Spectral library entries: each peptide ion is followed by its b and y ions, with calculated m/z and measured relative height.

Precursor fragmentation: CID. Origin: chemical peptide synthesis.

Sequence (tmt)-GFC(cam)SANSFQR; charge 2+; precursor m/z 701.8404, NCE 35
537.278   1000 = y4
681.323   690 = b4
866.403   560 = b6
953.435   490 = b7
752.360   440 = b5
1228.562   420 = b9
594.291   380 = b3
969.421   380 = y8
1100.503   350 = b8
809.390   310 = y7
434.260   270 = b2
287.192   250 = b1
722.358   170 = y6
651.321   160 = y5
1116.489   160 = y9
450.246   100 = y3
303.178   40 = y2
326.164   40 = y5^2
485.214   40 = y8^2
558.748   30 = y9^2
405.199   10 = y7^2

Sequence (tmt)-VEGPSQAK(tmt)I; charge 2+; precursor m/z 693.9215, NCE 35
458.281   1000 = b2
929.562   593 = y7
329.239   444 = b1
529.806   370 = y8^2
515.303   352 = b3
560.397   278 = y3
489.360   259 = y2
612.355   241 = b4
872.540   241 = y6
1058.604   222 = y8
344.731   148 = y4^2
827.446   130 = b6
898.483   74 = b7
465.285   56 = y7^2
688.456   56 = y4
775.488   37 = y5
436.774   19 = y6^2
699.387   19 = b5

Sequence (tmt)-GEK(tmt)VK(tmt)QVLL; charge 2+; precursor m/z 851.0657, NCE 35
785.518   1000 = b8^2
679.442   630 = b6^2
728.976   630 = b7^2
773.492   190 = b3
615.413   170 = b5^2
829.571   120 = y5
643.452   110 = y7^2
872.561   50 = b4
707.974   40 = y8^2
1285.897   40 = y7
928.639   30 = y6
416.234   20 = b2
1229.818   20 = b5
1414.940   20 = y8

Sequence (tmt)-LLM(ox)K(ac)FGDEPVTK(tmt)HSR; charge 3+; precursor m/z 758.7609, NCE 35
527.322   1000 = y7^2
591.843   790 = y8^2
1092.596   430 = b7
1050.582   160 = b14^2
709.384   140 = b10^2
836.454   140 = y12^2
966.514   120 = y14^2
1221.639   120 = b8
343.254   110 = b1
603.374   110 = b3
1053.637   110 = y7
546.802   90 = b7^2
920.548   90 = b5
456.338   80 = b2
857.515   80 = y5
938.536   70 = b12^2
489.288   60 = b6^2
399.210   50 = y3
677.867   50 = y10^2
773.479   50 = b4
429.261   40 = y5^2
909.972   40 = y13^2
977.569   40 = b6
1007.066   40 = b13^2
659.849   30 = b9^2
956.584   30 = y6
1182.679   30 = y8
378.738   20 = y4^2
387.243   20 = b4^2
478.796   20 = y6^2
649.357   20 = y9^2
751.402   20 = y11^2
1354.728   20 = y10
611.323   10 = b8^2